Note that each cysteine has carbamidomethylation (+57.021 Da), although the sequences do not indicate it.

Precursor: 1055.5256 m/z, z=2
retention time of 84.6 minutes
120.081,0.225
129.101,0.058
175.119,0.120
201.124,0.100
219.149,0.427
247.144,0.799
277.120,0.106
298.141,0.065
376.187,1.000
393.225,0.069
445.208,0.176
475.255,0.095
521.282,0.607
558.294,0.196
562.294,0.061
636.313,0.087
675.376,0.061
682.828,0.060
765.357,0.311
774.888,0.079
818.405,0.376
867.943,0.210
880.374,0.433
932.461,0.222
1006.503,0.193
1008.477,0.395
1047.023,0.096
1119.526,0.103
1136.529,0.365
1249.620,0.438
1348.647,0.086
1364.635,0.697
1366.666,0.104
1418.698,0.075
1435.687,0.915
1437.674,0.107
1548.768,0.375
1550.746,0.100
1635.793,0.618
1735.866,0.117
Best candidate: VFEVSLADLQKDEDQAFR (0.99)
Formula: C93H144N24O32 | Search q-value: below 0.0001 | Neutral mass: 2109.037 Da
Fragment ions: [(175.119, "y(1)"), (393.225, "y(3)"), (521.282, "y(4)"), (636.313, "y(5)"), (765.357, "y(6)"), (880.374, "y(7)"), (1008.477, "y(8)"), (1136.529, "y(9)"), (1249.620, "y(10)"), (1364.635, "y(11)"), (682.828, "y(11) 2+"), (1435.687, "y(12)"), (1548.768, "y(13)"), (774.888, "y(13) 2+"), (1635.793, "y(14)"), (818.405, "y(14) 2+"), (867.943, "y(15) 2+"), (932.461, "y(16) 2+"), (247.144, "b(2)"), (376.187, "b(3)"), (475.255, "b(4)"), (562.294, "b(5)"), (675.376, "b(6)"), (219.149, "a(2)"), (1047.023, "precursor-NH3 2+"), (201.124, "int SL"), (277.120, "int FE"), (120.081, "imm. F")]

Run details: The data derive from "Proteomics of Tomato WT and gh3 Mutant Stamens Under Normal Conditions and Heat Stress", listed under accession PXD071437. Taxon: Solanum lycopersicum. Conditions of this sample: strain: Micro-Tom; material: stamens from 10 mm floral buds. The proteins underwent trypsin digestion. The instrument was Q Exactive.